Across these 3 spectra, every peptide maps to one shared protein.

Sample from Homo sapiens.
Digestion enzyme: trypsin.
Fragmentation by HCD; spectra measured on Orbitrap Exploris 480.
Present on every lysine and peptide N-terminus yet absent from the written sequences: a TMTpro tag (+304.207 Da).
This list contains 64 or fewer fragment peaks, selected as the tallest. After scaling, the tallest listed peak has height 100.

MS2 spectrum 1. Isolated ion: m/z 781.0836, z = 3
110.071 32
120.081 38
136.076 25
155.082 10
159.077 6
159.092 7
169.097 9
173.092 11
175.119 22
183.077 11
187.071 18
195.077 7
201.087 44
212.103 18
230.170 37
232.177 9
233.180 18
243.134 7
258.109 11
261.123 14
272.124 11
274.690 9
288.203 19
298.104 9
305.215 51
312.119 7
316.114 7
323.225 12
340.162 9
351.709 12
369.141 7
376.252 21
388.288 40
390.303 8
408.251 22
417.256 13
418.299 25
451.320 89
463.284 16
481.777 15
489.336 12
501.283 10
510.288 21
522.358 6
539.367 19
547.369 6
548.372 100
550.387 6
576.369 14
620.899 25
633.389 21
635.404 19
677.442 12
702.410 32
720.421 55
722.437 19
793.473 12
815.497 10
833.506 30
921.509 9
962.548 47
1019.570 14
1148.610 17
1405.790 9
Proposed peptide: ASLGSLEGEAEAEASSPK
Estimated probability: 99%
Assigned peaks: y2 at 548.372 | y1 at 451.320 | b5 at 720.421 | whole tag at 305.215 | b7 at 962.548 | int(EA) at 201.087 | b5-H2O at 702.410 | b6 at 833.506 | b4 at 633.389 | b1 at 376.252 | y3 at 635.404 | y4 at 722.437 | int(EG) at 187.071 | b9 at 1148.610 | b2 at 463.284 | b3 at 576.369 | b8 at 1019.570 | y5 at 793.473 | int(EA-H2O) at 183.077 | int(EA-CO) at 173.092 | int(AEA) at 272.124 | int(GEA) at 258.109 | b6-H2O at 815.497 | y2(2+) at 274.690 | int(EGE-H2O) at 298.104 | int(LE) at 243.134 | int(EGE) at 316.114 | int(AS) at 159.077

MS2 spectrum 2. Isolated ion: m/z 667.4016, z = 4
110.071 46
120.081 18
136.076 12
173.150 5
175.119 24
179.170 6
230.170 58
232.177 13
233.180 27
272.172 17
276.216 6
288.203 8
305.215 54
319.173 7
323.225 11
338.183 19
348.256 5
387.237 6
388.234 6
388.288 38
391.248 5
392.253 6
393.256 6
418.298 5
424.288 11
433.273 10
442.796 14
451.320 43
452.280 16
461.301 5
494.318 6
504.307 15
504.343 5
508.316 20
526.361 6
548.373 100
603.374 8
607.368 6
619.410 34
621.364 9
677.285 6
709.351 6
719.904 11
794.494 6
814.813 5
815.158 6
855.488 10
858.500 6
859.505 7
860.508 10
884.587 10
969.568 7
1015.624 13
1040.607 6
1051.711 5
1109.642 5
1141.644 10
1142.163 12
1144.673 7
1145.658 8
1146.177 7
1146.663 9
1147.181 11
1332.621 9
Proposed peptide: FKMPEM[Oxidation]NIKAPK
Estimated probability: 99%
Assigned peaks: y2 at 548.373 | whole tag at 305.215 | y1 at 451.320 | y3 at 619.410 | b3(2+) at 508.316 | imm. F at 120.081 | b1 at 452.280 | b2(2+) at 442.796 | b3 at 1015.624 | a1 at 424.288 | b2 at 884.587 | b5(2+) at 621.364 | y4(2+) at 526.361 | y4 at 1051.711

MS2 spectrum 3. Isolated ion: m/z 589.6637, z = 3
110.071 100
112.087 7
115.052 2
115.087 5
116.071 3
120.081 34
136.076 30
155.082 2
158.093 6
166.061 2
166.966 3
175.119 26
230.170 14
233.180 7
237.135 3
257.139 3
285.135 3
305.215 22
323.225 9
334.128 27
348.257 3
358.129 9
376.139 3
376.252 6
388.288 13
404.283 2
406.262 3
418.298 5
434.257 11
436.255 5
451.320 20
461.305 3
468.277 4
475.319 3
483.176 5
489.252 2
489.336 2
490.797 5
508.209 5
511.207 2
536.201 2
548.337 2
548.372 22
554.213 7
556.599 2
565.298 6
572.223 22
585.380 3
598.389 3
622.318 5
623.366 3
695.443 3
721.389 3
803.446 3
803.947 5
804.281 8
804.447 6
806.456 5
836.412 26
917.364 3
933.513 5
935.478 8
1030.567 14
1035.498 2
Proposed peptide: EMGVDVHFPK
Estimated probability: 99%
Assigned peaks: imm. H at 110.071 | imm. F at 120.081 | b5 at 836.412 | y2 at 548.372 | whole tag at 305.215 | y1 at 451.320 | b1 at 434.257 | b6 at 935.478 | b2 at 565.298 | b3 at 622.318 | y3 at 695.443 | a1 at 406.262 | b4 at 721.389 | int(HF-CO) at 257.139 | int(VH) at 237.135 | int(HF) at 285.135

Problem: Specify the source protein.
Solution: Neuroblast differentiation-associated protein AHNAK (AHNAK, Q09666).